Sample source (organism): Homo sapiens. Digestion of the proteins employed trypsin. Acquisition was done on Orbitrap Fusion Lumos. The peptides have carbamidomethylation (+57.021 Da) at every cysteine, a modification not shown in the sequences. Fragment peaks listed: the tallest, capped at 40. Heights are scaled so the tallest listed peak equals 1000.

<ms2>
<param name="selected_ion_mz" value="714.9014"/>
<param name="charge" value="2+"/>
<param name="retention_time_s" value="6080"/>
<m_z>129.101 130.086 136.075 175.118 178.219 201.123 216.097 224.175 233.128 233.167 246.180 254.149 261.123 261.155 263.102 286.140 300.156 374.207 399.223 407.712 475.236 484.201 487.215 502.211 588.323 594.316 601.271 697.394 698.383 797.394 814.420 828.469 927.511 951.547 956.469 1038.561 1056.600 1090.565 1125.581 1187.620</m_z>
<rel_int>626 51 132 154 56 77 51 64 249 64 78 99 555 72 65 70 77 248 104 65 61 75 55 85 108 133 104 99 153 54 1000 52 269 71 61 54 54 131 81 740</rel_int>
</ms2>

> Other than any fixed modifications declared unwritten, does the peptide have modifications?
Modifications to report: none.

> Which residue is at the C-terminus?
R = arginine.

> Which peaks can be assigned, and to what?
136.075 [imm(Y)], 175.118 [y1], 224.175 [b2-H2O], 233.128 [internal PY-CO], 261.123 [internal PY], 300.156 [internal ELG], 374.207 [internal LPY], 407.712 [y7 2+], 475.236 [y4], 588.323 [y5], 594.316 [y10 2+], 797.394 [y7-NH3], 814.420 [y7], 927.511 [y8], 1090.565 [y9], 1187.620 [y10]

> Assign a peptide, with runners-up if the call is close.
KLPYLPELGWGR (confidence 0.99)

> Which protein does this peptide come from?
Chloride channel protein 2 (CLCN2, P51788), residues 561 to 572.

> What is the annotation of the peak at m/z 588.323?
The signal at m/z 588.323 corresponds to y5, namely the last 5 residues (LGWGR), charge 1+.

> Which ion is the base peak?
That peak, m/z 814.420, is y7: the last 7 residues (PELGWGR), charge 1+.